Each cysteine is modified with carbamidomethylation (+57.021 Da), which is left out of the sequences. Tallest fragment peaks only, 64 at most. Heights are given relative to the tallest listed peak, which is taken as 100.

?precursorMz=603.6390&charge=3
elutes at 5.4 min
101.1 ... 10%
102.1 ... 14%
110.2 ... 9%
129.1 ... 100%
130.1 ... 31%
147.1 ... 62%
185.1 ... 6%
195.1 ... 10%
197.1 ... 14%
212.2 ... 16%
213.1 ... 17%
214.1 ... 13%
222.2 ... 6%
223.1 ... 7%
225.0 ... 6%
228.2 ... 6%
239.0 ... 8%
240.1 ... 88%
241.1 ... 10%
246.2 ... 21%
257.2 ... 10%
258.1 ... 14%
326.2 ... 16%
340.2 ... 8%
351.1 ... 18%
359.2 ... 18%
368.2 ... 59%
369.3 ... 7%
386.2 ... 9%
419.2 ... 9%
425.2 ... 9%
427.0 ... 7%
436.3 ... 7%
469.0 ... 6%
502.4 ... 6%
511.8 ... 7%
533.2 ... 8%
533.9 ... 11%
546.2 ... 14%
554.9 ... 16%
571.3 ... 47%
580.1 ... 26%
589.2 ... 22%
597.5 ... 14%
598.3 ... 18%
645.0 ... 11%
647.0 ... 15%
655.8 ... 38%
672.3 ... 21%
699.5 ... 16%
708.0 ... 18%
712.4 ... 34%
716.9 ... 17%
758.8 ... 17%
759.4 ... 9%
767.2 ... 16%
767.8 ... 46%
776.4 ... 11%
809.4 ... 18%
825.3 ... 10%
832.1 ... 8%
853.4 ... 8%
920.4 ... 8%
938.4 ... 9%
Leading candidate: EQQIDEKEHTPDIVK
Probability: 99%
Close rivals: none close
Chemical formula: C77H125N21O29
Monoisotopic mass: 1807.8952 Da
Bond coverage: 12 of 14
Neutral mass: 1807.895 Da
Marked peaks: 102.1 = a1+; 129.1 = y1-H2O+; 147.1 = y1+; 228.2 = y2-H2O+; 240.1 = b2-H2O+; 246.2 = y2+; 258.1 = b2+; 359.2 = y3+; 368.2 = b3-H2O+; 369.3 = b3-H2O+ 13C; 386.2 = b3+; 436.3 = b7++; 533.9 = y9++; 571.3 = y5+; 598.3 = y10++; 647.0 = y11-H2O++; 655.8 = y11++; 672.3 = y6+; 712.4 = y12++; 716.9 = b12-H2O++; 776.4 = y13++; 809.4 = y7+; 853.4 = b7-H2O+; 938.4 = y8+

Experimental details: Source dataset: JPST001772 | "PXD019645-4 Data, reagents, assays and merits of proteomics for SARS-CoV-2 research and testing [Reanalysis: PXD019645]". The peptides result from digestion with trypsin. Run on Orbitrap Fusion Lumos. The fragment scans are low resolution (about ±0.5 m/z).